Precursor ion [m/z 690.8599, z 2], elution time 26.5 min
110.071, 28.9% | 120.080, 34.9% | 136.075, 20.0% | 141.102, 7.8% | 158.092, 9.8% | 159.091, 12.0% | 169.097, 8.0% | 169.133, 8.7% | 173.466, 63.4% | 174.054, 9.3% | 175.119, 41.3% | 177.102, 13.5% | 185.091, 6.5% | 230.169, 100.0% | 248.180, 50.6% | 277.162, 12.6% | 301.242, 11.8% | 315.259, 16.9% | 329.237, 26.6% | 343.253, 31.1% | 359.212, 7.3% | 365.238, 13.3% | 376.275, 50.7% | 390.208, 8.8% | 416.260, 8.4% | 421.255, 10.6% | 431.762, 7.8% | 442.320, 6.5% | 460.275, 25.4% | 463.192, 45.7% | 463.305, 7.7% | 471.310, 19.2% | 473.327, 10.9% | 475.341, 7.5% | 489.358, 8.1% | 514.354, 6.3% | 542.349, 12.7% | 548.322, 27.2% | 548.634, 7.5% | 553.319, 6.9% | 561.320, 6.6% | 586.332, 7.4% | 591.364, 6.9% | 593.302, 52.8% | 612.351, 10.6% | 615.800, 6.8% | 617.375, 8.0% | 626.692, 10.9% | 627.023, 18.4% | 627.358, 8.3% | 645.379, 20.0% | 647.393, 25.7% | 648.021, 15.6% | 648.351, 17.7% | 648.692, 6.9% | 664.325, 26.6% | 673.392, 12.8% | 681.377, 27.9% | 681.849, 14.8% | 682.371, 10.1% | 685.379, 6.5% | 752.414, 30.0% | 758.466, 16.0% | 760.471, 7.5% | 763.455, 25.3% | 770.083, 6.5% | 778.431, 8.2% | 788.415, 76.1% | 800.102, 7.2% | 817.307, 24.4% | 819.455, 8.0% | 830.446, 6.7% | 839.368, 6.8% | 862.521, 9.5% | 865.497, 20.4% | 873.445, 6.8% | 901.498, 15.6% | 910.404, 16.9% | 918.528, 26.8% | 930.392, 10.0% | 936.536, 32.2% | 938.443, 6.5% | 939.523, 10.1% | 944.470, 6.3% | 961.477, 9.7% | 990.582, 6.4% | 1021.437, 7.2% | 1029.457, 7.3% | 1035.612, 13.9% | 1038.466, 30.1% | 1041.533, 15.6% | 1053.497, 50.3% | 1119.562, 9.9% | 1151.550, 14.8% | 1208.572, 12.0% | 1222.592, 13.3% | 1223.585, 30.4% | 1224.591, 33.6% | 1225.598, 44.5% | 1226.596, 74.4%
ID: [+229.1629]-LQAMDIW[+31.9898]SR
How sure: fairly high
Formula: C57[13C]4H98N15[15N]O18S
Intensity explained: 28%
Bond coverage: 8 of 8
Neutral mass: 1379.705 Da
Order not shown by the fragments: none
Fragment assignments: tag ion (230.169), b5 (788.415), y4 (593.302), y3-NH3 (463.192), y1 (175.119), b1 (343.253), y8 (1038.466), b2 (471.310), y7 (910.404), a1 (315.259), b6 (901.498), precursor-H2O 2+ (681.849), b4 (673.392), b3 (542.349), W immonium (159.091), b7 (1119.562), y1-NH3 (158.092), y8-NH3 (1021.437), y6 (839.368), a3 (514.354)

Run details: The sample was sourced from Thermochaetoides thermophila. Experimental condition: strain: CGMCC 3.17990; material: mycelium; medium: CCM medium; time: 3 days growth; temperature: 30, 50 and 55 °C mixed in one TMT set; fraction: 3. The protease here was trypsin. The instrument in this experiment was Q Exactive Plus; ions were fragmented by HCD.